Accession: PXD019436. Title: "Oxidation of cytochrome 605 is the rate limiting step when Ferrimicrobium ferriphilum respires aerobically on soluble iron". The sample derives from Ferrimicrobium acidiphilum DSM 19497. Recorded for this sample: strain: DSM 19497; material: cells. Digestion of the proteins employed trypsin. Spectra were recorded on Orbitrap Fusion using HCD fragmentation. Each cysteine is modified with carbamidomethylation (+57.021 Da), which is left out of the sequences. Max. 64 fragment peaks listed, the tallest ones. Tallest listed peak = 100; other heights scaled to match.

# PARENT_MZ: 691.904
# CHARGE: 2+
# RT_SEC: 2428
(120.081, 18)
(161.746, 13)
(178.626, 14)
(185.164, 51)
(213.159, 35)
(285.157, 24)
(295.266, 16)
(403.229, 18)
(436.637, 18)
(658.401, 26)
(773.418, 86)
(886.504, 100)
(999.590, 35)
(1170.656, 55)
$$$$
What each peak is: y4 at 403.229 | y8 at 773.418 | y9 at 886.504 | y10 at 999.590 | y12 at 1170.656 | b2 at 213.159 | a2 at 185.164 | internal LGN at 285.157
Peptide call: VLGNLLDAAIANAK
Confidence: highly likely
Modified residues: none | Chemical formula: C61H107N17O19 | Calculated monoisotopic mass: 1381.7929 Da | Matched intensity: 79% | Cleavages seen: 5 of 13 | Protein match: Cyclic di-GMP phosphodiesterase Gmr (gmr1, A0A0D8FXX2) | Protein positions: 467-480 | Organism: Ferrimicrobium acidiphilum | Measured neutral mass: 1381.793 Da | Order not shown by the fragments: V1-L2, G3-N4, D7-I10, A11-K14